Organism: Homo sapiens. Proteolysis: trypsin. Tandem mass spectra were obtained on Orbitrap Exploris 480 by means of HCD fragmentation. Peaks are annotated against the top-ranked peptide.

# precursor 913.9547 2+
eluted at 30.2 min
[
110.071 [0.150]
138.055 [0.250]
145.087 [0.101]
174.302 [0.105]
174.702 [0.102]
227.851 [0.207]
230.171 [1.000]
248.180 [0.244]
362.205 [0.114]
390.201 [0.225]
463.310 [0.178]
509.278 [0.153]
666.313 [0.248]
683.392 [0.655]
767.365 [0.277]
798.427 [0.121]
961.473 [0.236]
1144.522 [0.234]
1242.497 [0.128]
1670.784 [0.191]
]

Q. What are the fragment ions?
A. y2 at 463.31; y4 at 683.39; y5 at 798.43; y6 at 961.47; b1 at 390.20; b3 at 666.31; b4 at 767.37; b7 at 1144.52; a1 at 362.21; a2 at 509.28; whole tag at 230.17

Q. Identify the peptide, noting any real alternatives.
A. (+229.16)-C(+57.02)FETVYDGYSK(+229.16)
Estimated probability: 99%

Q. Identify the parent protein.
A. Ly-6/neurotoxin-like protein 1 (LYNX1, P0DP58), residues 68 to 78.